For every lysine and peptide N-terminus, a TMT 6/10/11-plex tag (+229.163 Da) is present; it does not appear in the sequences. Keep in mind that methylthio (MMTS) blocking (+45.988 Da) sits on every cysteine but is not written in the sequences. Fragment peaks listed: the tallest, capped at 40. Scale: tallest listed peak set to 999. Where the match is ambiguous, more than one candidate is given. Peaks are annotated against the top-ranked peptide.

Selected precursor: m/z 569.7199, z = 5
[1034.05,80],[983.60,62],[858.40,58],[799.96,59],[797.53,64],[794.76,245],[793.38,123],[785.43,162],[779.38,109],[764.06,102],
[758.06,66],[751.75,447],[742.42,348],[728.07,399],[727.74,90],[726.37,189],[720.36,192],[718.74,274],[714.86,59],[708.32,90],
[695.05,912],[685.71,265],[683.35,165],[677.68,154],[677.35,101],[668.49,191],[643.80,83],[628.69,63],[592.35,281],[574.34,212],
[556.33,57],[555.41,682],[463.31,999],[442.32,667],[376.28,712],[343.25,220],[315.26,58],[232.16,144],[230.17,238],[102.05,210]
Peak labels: y1 (376.28); y2 (463.31); y2^2 (232.16); y3 (592.35); y16^3 (683.35); y17^3 (726.37); y18^3 (764.06); b1 (343.25); b2 (442.32); b3 (555.41); b4 (668.49); b5 (797.53); b7 (983.60); b16^3 (695.05); b17^3 (728.07); b18^3 (751.75); b19^3 (794.76); y3-H2O (574.34); a1 (315.26); Imm-E (102.05); whole tag (230.17)
Candidates, best first: {"LVILEGELERSEERAEVAESK": 0.99}
Calculated mass: 2843.5646 Da; Explained intensity: 75%; Backbone bonds with an ion: 11 of 20; Protein match: Tropomyosin beta chain (Tpm2, P58774); Location: 169-189; Protein's organism: Mus musculus

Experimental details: The sample was taken from Mus musculus. Digested with trypsin. Data were collected on Orbitrap Fusion Lumos.